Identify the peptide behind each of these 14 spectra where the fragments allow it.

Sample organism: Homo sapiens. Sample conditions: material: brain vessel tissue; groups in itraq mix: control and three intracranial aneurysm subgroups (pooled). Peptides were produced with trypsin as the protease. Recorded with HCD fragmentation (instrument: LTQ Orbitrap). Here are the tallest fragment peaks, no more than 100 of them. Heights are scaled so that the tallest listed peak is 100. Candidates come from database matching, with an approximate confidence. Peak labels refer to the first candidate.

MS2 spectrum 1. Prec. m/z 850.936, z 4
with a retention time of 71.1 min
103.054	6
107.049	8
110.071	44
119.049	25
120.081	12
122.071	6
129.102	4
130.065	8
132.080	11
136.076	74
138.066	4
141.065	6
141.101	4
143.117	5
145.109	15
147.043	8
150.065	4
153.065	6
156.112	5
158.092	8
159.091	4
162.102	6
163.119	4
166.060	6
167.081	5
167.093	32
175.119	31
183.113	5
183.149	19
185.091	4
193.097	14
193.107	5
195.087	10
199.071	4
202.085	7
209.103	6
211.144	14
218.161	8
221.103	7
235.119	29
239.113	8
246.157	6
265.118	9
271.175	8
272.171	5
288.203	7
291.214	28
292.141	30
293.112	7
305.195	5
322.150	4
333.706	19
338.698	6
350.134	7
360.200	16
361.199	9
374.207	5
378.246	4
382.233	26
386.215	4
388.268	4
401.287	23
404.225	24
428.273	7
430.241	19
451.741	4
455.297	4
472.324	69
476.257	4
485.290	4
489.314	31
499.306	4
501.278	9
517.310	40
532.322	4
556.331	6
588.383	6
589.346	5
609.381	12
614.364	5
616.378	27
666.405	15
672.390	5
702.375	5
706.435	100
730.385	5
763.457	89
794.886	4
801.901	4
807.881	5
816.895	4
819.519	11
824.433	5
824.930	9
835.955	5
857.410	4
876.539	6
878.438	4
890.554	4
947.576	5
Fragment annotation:
763.46 y6
136.08 imm(Y)
472.32 y4
110.07 imm(H)
517.31 b4
489.31 a4
175.12 y1
292.14 PH(cam) internal
616.38 b5
382.23 y6^2
404.23 b3
401.29 y3
333.71 y5^2
183.15 PI-CO internal
145.11 whole tag
666.41 y5
211.14 PI internal
265.12 YE-CO internal
158.09 y1-NH3
218.16 a1
239.11 TH internal
271.18 y2-NH3
293.11 YE internal
288.20 y2
221.10 TH-H2O internal
350.13 YEG internal
876.54 y7
246.16 b1
588.38 a5
730.39 y12^2
947.58 y8
374.21 PIY internal
807.88 b15-H2O^2
589.35 PH(cam)AIL internal
455.30 y4-NH3
386.22 b3-H2O
476.26 ALPH(cam) internal
857.41 b16-H2O^2
878.44 b7
Shortlist: {"(itraq4)-TTGIVM(ox)DSGDGVTHTVPIYEGYALPH(cam)AILR": "favoured"}

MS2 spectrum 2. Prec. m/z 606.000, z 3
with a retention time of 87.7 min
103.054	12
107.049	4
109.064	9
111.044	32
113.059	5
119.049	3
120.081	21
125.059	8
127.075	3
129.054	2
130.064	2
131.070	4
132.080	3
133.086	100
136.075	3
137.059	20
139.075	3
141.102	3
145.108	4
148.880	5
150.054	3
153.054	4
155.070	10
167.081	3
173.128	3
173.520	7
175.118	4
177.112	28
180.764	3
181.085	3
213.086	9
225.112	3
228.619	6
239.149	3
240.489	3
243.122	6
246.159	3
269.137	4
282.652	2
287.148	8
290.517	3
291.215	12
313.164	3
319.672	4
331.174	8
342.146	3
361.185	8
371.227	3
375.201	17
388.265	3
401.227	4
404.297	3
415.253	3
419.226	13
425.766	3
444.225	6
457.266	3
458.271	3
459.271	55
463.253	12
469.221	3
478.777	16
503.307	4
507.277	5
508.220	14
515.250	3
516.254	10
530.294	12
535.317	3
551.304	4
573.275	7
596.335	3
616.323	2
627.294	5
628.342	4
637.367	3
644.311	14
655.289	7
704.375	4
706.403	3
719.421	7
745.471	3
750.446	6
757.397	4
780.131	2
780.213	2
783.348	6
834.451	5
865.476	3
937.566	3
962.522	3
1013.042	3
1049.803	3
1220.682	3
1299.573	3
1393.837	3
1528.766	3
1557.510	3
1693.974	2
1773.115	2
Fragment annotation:
644.31 b6
530.29 y9^2
516.25 b4
573.28 b5
750.45 y6
627.29 b6-NH3
145.11 whole tag
757.40 b7
175.12 y1
401.23 b3
865.48 y7
637.37 y5
962.52 y8
136.08 imm(Y)
Shortlist: {"(itraq4)-AANN(deam)GALPPDLSYIVR": "probable"}
Modified residues: an iTRAQ 4-plex tag on the N-terminus and deamidation on N4 | Monoisotopic mass: 1814.9648 Da | Protein: Cytochrome c1, heme protein, mitochondrial (CYC1, P08574)

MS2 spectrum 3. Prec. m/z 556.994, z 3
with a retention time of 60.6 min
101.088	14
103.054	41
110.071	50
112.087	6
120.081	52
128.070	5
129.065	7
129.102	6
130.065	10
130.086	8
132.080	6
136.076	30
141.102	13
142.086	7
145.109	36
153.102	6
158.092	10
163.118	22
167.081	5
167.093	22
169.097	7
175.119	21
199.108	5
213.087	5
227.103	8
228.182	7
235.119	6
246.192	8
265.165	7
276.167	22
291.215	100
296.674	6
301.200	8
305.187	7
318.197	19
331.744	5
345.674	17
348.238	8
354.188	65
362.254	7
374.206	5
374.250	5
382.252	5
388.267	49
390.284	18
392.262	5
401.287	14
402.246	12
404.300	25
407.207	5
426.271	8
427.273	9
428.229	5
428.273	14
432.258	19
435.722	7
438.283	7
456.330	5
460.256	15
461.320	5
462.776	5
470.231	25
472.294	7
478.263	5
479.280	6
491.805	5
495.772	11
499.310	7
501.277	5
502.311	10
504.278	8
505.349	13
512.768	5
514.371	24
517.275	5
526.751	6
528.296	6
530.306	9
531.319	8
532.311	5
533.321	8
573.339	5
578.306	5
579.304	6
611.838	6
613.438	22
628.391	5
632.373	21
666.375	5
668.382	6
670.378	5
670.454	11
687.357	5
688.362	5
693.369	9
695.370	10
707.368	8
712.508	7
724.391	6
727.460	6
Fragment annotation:
354.19 b4^2
110.07 imm(H)
145.11 whole tag
136.08 imm(Y)
470.23 b6-H2O^2
514.37 y4
613.44 y5
175.12 y1
345.67 b4-NH3^2
401.29 y3
158.09 y1-NH3
707.37 b4
712.51 y6
435.72 b5^2
296.67 b3^2
112.09 imm(R-NH3)
478.26 b2-NH3
578.31 b8^2
Shortlist: {"(itraq4)-RH(cam)PDYSVVLLLR": "favoured"}

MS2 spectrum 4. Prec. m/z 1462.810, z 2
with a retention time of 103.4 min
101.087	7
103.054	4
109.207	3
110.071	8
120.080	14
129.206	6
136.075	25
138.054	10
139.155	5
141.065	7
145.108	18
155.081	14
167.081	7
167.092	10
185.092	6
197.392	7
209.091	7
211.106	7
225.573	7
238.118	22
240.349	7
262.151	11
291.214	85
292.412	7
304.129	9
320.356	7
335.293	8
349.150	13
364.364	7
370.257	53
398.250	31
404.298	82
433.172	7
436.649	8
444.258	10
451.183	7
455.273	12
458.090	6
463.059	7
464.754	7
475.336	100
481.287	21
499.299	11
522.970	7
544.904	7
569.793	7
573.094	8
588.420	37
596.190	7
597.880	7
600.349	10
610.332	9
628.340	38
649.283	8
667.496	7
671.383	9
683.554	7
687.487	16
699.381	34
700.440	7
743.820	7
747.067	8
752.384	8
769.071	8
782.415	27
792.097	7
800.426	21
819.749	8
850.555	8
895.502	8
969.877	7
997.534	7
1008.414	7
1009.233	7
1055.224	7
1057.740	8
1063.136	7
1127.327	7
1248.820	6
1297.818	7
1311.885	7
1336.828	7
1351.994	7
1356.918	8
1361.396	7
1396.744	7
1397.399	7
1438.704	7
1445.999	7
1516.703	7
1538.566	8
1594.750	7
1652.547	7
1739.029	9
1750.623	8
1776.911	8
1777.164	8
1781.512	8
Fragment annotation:
475.34 y3
291.21 y1
404.30 y2
370.26 a3
628.34 b5
588.42 y4
699.38 b6
398.25 b3
782.42 b7-H2O
136.08 imm(Y)
481.29 b4-H2O
800.43 b7
145.11 whole tag
687.49 y5
155.08 PG internal
499.30 b4
600.35 a5
671.38 a6
610.33 b5-H2O
895.50 b8-H2O
850.56 y6
649.28 PGTEYT internal
451.18 GTEY internal
Shortlist: {"(itraq4)-PGVTEATITGLEPGTEYTIYVIALK(itraq4)": "probable"}
Modified residues: an iTRAQ 4-plex tag on the N-terminus and an iTRAQ 4-plex tag on K25 | Monoisotopic mass: 2923.6038 Da | Protein: Fibronectin (FN1, P02751)

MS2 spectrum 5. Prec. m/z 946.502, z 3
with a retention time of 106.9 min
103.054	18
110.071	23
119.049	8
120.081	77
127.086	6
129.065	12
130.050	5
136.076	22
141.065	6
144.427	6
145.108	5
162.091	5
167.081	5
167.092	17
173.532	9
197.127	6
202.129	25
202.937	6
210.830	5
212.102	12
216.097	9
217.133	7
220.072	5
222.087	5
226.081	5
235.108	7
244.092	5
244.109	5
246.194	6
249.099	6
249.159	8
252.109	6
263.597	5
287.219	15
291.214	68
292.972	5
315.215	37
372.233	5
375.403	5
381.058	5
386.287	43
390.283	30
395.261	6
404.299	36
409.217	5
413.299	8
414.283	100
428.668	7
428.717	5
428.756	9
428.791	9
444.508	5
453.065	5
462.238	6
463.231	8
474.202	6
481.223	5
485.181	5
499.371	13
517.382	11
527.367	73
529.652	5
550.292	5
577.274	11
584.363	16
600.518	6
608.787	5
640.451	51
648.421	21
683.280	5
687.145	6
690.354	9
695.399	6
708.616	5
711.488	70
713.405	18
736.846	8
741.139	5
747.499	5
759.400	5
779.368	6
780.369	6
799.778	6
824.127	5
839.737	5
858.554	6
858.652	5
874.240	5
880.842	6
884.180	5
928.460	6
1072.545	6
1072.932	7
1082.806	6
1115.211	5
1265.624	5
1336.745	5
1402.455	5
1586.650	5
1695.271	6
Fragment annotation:
414.28 b3
120.08 imm(F)
527.37 b4
711.49 b6
291.21 y1
640.45 b5
386.29 a3
315.22 b2
390.28 y2
202.13 b1
110.07 imm(H)
136.08 imm(Y)
713.41 y4
584.36 y3
287.22 a2
499.37 a4
216.10 SQ internal
235.11 FS internal
1072.55 y7
695.40 y4-H2O
858.55 b7
145.11 whole tag
1265.62 b20-NH3^2
683.28 PFDEH(cam) internal
Shortlist: {"(itraq4)-GLVLIAFSQYLQQC(cam)PFDEH(cam)VK(itraq4)": "favoured"}

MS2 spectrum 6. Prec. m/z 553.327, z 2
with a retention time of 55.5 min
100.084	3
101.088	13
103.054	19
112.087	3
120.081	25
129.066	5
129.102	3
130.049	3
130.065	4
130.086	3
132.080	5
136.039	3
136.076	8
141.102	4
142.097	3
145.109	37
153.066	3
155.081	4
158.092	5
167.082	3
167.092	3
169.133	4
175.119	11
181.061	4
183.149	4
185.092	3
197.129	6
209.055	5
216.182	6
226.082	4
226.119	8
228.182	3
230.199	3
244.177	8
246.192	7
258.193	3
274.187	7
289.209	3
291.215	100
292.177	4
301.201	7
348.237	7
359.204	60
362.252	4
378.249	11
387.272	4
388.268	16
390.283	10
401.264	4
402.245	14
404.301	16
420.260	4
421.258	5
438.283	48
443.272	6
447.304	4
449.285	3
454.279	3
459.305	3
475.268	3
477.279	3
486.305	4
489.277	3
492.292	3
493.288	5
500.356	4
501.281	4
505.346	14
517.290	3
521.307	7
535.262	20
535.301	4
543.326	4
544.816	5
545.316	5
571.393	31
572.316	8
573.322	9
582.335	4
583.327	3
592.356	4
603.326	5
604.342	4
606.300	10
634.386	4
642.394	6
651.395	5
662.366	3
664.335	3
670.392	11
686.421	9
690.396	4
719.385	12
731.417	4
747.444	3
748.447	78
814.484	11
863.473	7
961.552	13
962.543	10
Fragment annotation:
145.11 whole tag
571.39 y5
120.08 imm(F)
535.26 b3
719.39 b5
814.48 y7
175.12 y1
606.30 b4
686.42 y6
274.19 y2
545.32 prec-NH3^2 isotope
158.09 y1-NH3
544.82 prec-NH3^2
292.18 b1
500.36 y4
387.27 y3
112.09 imm(R-NH3)
Shortlist: {"(itraq4)-FQN(deam)ALLVR": "uncertain", "(itraq4)-FQN(deam)ALIVR": "uncertain"}
Mass alone cannot separate the I and L versions.

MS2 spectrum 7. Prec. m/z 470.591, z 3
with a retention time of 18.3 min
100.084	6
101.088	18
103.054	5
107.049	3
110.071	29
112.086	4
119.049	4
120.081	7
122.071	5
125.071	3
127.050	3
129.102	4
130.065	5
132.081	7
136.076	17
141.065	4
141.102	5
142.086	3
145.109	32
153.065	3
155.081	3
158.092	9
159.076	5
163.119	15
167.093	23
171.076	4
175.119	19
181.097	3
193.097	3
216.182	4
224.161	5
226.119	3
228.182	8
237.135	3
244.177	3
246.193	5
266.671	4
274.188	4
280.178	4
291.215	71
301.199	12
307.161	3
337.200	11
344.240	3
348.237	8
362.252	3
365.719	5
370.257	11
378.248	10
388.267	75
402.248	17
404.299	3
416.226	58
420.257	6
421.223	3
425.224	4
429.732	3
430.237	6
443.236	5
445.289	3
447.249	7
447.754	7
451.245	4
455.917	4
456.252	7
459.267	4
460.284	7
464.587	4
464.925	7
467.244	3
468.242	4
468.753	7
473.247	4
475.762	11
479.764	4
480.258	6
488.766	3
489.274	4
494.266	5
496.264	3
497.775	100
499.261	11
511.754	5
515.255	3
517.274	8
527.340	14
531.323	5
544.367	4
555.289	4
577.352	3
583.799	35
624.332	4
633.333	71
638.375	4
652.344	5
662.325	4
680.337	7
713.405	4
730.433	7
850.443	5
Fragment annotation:
497.78 y6^2
388.27 y2
291.22 y1
416.23 b3
583.80 y8^2
145.11 whole tag
136.08 imm(Y)
527.34 y3-NH3
301.20 b2
499.26 b4-H2O
370.26 y2-H2O
517.27 b4
447.75 y5^2 isotope
730.43 y4
447.25 y5^2
680.34 b5
464.93 prec-H2O^3 isotope
652.34 a5
365.72 y4^2
511.75 b7^2
464.59 prec-H2O^3
274.19 y1-NH3
489.27 a4
555.29 y7^2
713.41 y4-NH3
544.37 y3
662.33 b5-H2O
112.09 imm(R-NH3)
216.18 a1
488.77 y6-H2O^2
244.18 b1
Shortlist: {"(itraq4)-VGDTYE(cam)RPK(itraq4)": "probable"}
Modified residues: an iTRAQ 4-plex tag on the N-terminus, carbamidomethylation on E6 and an iTRAQ 4-plex tag on K9 | Monoisotopic mass: 1408.7554 Da | Protein: Fibronectin (FN1, P02751)

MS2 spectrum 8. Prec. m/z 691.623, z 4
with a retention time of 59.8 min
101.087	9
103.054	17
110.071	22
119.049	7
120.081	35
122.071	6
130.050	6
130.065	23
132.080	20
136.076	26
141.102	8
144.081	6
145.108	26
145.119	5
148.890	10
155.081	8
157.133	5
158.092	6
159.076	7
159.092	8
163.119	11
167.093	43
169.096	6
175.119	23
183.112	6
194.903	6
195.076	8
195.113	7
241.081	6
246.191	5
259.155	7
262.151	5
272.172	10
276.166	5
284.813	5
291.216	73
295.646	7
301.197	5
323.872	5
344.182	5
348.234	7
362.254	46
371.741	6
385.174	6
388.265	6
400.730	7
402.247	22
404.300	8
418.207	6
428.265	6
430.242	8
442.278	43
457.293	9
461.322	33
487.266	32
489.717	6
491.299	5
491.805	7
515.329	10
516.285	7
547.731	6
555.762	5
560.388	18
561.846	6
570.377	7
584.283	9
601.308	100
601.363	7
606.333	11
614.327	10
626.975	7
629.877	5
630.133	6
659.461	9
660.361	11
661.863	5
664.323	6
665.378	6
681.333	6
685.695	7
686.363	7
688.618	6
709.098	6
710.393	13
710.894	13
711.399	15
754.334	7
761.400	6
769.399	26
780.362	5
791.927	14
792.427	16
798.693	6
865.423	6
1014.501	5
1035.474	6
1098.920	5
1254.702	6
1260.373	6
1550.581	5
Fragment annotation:
601.31 b4
291.22 y1
362.25 y2
461.32 y3
487.27 b3
145.11 whole tag
769.40 b6
136.08 imm(Y)
110.07 imm(H)
560.39 y4
792.43 y12^2 isotope
711.40 y11^2 2nd isotope
791.93 y12^2
710.89 y11^2 isotope
710.39 y11^2
659.46 y5
584.28 b4-NH3
259.16 b1
491.81 y7^2 isotope
681.33 b5-NH3
491.30 y7^2
Shortlist: {"(itraq4)-NIDNPALADIYTEHAH(cam)QVVVAK(itraq4)": "uncertain", "(itraq4)-NIDNPALADIYTEH(cam)AHQVVVAK(itraq4)": "outside chance"}
These differ only in where the modification sits.

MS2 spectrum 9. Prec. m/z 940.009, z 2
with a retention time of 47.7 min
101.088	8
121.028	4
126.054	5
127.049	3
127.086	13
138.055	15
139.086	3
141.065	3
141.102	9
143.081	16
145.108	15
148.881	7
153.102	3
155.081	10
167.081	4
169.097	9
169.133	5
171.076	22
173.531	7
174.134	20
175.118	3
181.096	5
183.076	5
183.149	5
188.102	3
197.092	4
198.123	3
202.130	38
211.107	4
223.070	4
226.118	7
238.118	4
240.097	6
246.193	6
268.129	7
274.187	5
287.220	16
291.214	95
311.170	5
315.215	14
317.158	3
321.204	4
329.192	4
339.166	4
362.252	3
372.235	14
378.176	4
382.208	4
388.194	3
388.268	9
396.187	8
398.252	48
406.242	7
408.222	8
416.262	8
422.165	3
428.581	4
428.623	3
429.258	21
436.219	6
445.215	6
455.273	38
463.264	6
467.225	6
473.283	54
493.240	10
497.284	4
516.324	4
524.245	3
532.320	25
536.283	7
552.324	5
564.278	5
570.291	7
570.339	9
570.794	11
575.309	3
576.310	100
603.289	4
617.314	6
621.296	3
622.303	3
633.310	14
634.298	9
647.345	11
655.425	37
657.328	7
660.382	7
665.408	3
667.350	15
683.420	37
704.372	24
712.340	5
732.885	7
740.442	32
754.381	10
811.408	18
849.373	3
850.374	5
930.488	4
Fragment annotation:
576.31 y4
291.21 y1
473.28 b4
398.25 b3-H2O
455.27 b4-H2O
202.13 b1
655.43 a6
683.42 b6
740.44 b7
704.37 y6
171.08 P(ox)G internal
174.13 a1
287.22 a2
143.08 P(ox)G-CO internal
145.11 whole tag
315.22 b2
127.09 GP-CO internal
647.35 y5
155.08 GP internal
493.24 PP(ox)GPAG internal
169.10 PA internal
570.34 b5
388.27 a3
141.10 PA-CO internal
396.19 P(ox)GPAG internal
416.26 b3
570.29 y11^2
268.13 GPP(ox) internal
406.24 y2
226.12 GPA internal
463.26 y3
436.22 PP(ox)GPA internal
467.23 P(ox)GPAGA internal
552.32 b5-H2O
274.19 y1-NH3
339.17 P(ox)GPA internal
211.11 PP(ox) internal
665.41 b6-H2O
Shortlist: {"(itraq4)-GLTGPIGPP(ox)GPAGAP(ox)GDK(itraq4)": "favoured"}

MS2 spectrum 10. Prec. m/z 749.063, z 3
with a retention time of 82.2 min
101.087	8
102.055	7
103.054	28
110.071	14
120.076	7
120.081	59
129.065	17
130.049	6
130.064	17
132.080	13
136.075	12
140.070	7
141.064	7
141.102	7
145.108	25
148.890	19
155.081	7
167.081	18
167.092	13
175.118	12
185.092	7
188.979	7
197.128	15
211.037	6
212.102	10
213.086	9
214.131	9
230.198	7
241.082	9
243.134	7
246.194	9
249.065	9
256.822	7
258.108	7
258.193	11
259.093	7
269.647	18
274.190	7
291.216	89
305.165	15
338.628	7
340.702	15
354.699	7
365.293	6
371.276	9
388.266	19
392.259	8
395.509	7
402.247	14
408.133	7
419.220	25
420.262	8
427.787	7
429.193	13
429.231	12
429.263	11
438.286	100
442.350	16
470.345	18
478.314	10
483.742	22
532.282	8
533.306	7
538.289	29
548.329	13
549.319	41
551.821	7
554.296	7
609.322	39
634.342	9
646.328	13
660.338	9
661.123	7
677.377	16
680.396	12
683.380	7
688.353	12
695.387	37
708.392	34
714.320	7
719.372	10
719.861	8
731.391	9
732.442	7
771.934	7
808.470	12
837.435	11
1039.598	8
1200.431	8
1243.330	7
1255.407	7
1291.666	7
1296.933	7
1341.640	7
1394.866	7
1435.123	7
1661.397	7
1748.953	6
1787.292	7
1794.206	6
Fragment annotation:
438.29 y2
291.22 y1
120.08 imm(F)
549.32 y3-NH3
609.32 b4
695.39 y4
708.39 b5
538.29 b3
419.22 b6^2
145.11 whole tag
483.74 b7^2
269.65 b3^2
677.38 y4-H2O
305.17 b4^2
110.07 imm(H)
646.33 b10-H2O^2
548.33 y3-H2O
808.47 y5
680.40 a5
837.44 b6
241.08 EE-H2O internal
274.19 y1-NH3
259.09 EE internal
354.70 b5^2
102.06 imm(E)
243.13 EL internal
258.11 EQ internal
Shortlist: {"(itraq4)-H(cam)AQAVEELTEQLEQFK(itraq4)": "favoured"}

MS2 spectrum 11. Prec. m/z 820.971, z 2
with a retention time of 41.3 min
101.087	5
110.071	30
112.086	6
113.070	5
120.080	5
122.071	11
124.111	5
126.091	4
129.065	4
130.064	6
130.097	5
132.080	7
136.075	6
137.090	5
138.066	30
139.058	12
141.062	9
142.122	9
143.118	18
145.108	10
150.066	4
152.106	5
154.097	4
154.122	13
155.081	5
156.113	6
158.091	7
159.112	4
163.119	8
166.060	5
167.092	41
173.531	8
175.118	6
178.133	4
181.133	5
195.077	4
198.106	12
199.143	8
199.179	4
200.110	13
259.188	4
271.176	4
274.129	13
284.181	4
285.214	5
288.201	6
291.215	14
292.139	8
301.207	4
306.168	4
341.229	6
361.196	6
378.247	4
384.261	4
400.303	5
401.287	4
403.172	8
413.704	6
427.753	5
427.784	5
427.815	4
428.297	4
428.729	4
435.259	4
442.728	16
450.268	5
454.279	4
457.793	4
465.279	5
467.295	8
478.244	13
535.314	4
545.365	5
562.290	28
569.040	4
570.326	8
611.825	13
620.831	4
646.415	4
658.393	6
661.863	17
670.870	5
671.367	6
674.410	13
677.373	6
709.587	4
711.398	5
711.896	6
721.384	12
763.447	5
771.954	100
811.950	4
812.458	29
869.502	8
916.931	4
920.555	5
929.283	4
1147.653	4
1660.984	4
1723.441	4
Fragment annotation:
110.07 imm(H)
812.46 prec-NH3^2
562.29 b8-H2O^2
661.86 y11-H2O^2
478.24 b6^2
611.83 b9-H2O^2
721.38 b4
145.11 whole tag
467.30 a2
158.09 y1-NH3
175.12 y1
671.37 y11^2 isotope
136.08 imm(Y)
288.20 y2
112.09 imm(R-NH3)
677.37 b10^2
920.56 y8
670.87 y11^2
384.26 y3-NH3
271.18 y2-NH3
401.29 y3
620.83 b9^2
301.21 b1
Shortlist: {"(itraq4)-RH(cam)PEYAVSVLLR": "uncertain", "(itraq4)-RHPE(cam)YAVSVLLR": "outside chance"}
These differ only in where the modification sits.

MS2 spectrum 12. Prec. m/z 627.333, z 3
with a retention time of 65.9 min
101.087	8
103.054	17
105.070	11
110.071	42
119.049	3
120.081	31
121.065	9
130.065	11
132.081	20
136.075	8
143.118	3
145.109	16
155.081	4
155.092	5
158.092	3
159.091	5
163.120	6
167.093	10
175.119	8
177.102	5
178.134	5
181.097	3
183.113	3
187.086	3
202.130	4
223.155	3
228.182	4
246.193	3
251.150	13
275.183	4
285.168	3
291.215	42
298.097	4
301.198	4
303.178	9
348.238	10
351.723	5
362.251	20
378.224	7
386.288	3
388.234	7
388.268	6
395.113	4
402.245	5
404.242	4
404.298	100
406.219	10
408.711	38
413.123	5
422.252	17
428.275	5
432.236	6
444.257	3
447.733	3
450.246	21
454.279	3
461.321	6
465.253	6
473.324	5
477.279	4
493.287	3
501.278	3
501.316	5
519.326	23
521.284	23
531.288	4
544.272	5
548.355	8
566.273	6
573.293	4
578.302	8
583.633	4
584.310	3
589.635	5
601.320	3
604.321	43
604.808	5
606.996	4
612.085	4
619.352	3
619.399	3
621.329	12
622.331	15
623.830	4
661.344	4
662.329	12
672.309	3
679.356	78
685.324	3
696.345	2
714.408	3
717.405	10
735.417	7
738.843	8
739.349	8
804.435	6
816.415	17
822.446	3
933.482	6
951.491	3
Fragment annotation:
404.30 y2
679.36 y4
604.32 b5-H2O
110.07 imm(H)
408.71 y5^2
120.08 imm(F)
519.33 y3
521.28 b4
450.25 b3
422.25 a3
816.42 y5
145.11 whole tag
622.33 b5
251.15 LH internal
621.33 prec-H2O^3
662.33 y4-NH3
717.41 b6-H2O
303.18 b2
739.35 b12^2 isotope
738.84 b12^2
388.23 DK(itraq4) internal
735.42 b6
804.44 b7-H2O
933.48 b8-H2O
432.24 b3-H2O
465.25 y6^2
413.12 HC(cam)D internal
501.32 y3-H2O
202.13 b1
573.29 y8^2
275.18 a2
298.10 HC(cam) internal
661.34 y4-H2O
951.49 b8
601.32 b10^2
822.45 b7
223.16 LH-CO internal
285.17 b2-H2O
493.29 a4
685.32 HC(cam)DK(itraq4) internal
386.29 y2-H2O
Shortlist: {"(itraq4)-GTFATLSELHC(cam)DK(itraq4)L": "secure"}
Modified residues: an iTRAQ 4-plex tag on the N-terminus, carbamidomethylation on C11 and an iTRAQ 4-plex tag on K13 | Monoisotopic mass: 1878.9753 Da | Protein: Hemoglobin subunit beta (HBB, P68871)

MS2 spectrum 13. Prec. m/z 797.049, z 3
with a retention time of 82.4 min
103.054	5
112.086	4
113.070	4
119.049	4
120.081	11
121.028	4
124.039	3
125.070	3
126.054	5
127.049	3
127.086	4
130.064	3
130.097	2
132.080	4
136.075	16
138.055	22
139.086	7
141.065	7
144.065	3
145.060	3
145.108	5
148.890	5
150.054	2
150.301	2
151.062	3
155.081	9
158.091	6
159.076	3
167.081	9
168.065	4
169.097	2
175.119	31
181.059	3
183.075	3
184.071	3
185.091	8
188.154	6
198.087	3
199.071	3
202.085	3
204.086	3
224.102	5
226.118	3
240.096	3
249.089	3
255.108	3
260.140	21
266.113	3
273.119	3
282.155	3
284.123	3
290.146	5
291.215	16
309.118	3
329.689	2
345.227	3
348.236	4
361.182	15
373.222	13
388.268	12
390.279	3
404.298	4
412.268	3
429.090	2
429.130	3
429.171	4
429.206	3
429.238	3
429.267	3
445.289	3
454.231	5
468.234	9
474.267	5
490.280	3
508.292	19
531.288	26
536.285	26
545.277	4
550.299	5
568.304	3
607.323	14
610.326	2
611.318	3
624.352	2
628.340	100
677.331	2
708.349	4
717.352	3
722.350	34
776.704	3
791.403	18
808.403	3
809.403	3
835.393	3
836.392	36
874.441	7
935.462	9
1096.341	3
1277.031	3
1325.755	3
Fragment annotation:
628.34 y6
836.39 b6
722.35 b5
175.12 y1
536.29 b3
531.29 y5
260.14 b1
508.29 a3
791.40 y7
136.08 imm(Y)
361.18 y3
607.32 b4
373.22 b2
155.08 PG internal
935.46 b7
874.44 y8-CH4SO
141.07 GT-H2O internal
158.09 y1-NH3
290.15 y2
145.11 whole tag
474.27 y4
454.23 PGIAD internal
112.09 imm(R-NH3)
127.09 PG-CO internal
127.05 SG-H2O internal
159.08 GT internal
345.23 a2
611.32 y6-NH3
249.09 TM(ox) internal
273.12 y2-NH3
145.06 SG internal
610.33 y6-H2O
Shortlist: {"(itraq4)-DLYAN(deam)NVLSGGTTM(ox)YPGIADR": "probable"}
Modified residues: an iTRAQ 4-plex tag on the N-terminus, deamidation on N5 and oxidation on M14 | Monoisotopic mass: 2388.1389 Da

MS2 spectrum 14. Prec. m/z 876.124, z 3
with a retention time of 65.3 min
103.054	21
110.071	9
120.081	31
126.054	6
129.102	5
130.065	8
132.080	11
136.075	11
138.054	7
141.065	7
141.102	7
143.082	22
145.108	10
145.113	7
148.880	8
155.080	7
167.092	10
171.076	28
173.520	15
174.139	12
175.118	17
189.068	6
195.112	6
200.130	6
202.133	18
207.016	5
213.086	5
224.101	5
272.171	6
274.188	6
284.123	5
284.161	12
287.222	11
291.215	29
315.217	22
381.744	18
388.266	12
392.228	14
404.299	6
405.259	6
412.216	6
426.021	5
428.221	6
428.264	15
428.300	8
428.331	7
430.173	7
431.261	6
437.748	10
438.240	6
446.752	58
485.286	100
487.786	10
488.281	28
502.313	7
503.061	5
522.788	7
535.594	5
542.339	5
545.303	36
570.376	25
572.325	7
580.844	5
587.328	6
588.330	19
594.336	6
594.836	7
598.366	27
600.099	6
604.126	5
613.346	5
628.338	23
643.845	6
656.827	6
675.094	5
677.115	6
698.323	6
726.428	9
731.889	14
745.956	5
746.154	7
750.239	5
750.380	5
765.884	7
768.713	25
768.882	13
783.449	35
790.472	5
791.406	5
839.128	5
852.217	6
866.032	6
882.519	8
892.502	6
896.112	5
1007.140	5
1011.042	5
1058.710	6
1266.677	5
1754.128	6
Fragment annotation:
545.30 b7^2
488.28 b6^2
628.34 y6
175.12 y1
136.08 imm(Y)
594.84 b8^2
431.26 b5^2
790.47 b4
791.41 y7
Shortlist: {"(itraq4)-K(itraq4)D(-h2o)LYANNVLSGGTTMYPGIADR": "uncertain"}